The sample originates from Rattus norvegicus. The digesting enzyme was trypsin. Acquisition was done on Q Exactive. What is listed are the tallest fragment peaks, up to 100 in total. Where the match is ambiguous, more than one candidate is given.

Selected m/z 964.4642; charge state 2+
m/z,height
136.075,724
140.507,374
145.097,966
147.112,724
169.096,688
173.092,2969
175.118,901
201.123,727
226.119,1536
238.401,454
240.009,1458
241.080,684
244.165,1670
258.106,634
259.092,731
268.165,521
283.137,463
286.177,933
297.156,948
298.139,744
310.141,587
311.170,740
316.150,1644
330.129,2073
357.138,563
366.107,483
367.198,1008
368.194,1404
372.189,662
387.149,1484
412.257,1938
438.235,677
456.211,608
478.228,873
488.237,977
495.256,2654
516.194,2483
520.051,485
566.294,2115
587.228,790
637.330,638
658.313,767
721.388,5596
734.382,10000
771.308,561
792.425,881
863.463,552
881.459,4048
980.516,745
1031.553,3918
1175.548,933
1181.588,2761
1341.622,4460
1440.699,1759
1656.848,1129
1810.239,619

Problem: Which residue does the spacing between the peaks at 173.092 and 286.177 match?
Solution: That is a gap of 113.085, so it matches leucine or isoleucine (L/I) (residue mass 113.084).

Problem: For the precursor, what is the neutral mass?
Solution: That works out to 1926.914 Da: (m/z − 1.00728) × 2.

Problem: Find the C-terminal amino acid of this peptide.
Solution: Residue: lysine (K).

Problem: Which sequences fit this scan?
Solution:
1) TALSDVC[Carbamidomethyl]GGSVFPAAGAGYK [near certain, 99%]

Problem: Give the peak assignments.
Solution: 734.382 y8, 1341.622 y14, 881.459 y9, 173.092 b2, 1181.588 y13, 495.256 y5, 566.294 y6, 1440.699 y15, 316.150 LSD internal, 368.194 PAAGA internal, 367.198 y3, 488.237 b5, 145.097 a2, 297.156 PAAG internal, 286.177 b3, 478.228 y5-NH3, 980.516 y10, 298.139 LSD-H2O internal, 201.123 LS internal, 136.075 imm(Y), 147.112 y1, 169.096 PA internal, 438.235 y4, 637.330 y7, 268.165 b3-H2O

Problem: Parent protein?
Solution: inositol-1,4-bisphosphate 1-phosphatase (Inpp1, A0ABK0LV86), residues 318 to 337.

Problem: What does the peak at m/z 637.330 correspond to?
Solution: The peak at m/z 637.330 is y7: the last 7 residues (AAGAGYK), charge 1+.

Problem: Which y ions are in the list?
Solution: y1, y3, y4, y5, y6, y7, y8, y9, y10, y13, y14 and y15.